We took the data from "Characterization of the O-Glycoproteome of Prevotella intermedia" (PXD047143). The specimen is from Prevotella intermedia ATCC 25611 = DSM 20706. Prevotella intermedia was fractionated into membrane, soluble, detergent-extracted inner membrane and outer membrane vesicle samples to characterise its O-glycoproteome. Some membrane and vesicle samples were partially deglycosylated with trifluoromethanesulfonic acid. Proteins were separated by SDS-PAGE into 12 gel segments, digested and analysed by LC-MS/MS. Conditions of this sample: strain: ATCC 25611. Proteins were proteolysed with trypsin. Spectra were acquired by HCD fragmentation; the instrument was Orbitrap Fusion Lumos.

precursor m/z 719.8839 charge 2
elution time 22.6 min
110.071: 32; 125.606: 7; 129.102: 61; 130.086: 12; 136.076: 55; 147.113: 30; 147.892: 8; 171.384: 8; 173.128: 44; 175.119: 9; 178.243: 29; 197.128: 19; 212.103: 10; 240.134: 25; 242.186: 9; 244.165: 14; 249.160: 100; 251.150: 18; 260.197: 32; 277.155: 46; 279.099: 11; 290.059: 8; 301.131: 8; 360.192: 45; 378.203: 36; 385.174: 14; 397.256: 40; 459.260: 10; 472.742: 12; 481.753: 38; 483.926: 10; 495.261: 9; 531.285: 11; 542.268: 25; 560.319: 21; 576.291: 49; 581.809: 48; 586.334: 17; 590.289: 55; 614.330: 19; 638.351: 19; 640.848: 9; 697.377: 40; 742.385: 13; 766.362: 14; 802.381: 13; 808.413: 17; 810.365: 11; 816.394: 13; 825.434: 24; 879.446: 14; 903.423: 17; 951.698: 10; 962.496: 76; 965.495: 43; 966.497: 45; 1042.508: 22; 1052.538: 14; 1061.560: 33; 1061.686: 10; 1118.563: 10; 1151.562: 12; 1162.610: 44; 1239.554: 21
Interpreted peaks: {"y1+ +K": 147.113, "y2+ +L": 260.197, "y3+ +H": 397.256, "y4+ +Y": 560.319, "y5+ +H": 697.377, "y6+ +Q": 825.434, "y7+ +H": 962.496, "y7++": 481.753, "y8+ +V": 1061.560, "y8++": 531.285, "y9+ +T": 1162.610, "y9++": 581.809, "y10++ +I": 638.351, "b2+ +YI": 277.155, "b3+ +T": 378.203, "b5+ +VH": 614.330, "b6+ +Q": 742.385, "b7+ +H": 879.446, "b8+ +Y": 1042.508, "b9++ +H": 590.289, "y1-H2O+": 129.102, "y1-NH3+": 130.086, "y2-H2O+": 242.186, "y6-NH3+": 808.413, "b3-H2O+": 360.192, "b4-H2O+": 459.260, "a2+": 249.160, "a5+": 586.334, "int. HL": 251.150, "int. HY": 301.131, "H immonium": 110.071, "Y immonium": 136.076}
Proposed peptide: YITVHQHYHLK (confidence 99%)
Mods: none | Elemental formula: C68H99N19O16 | Error: +1.1 ppm | Observed mass: 1437.753 Da | Order not shown by the fragments: none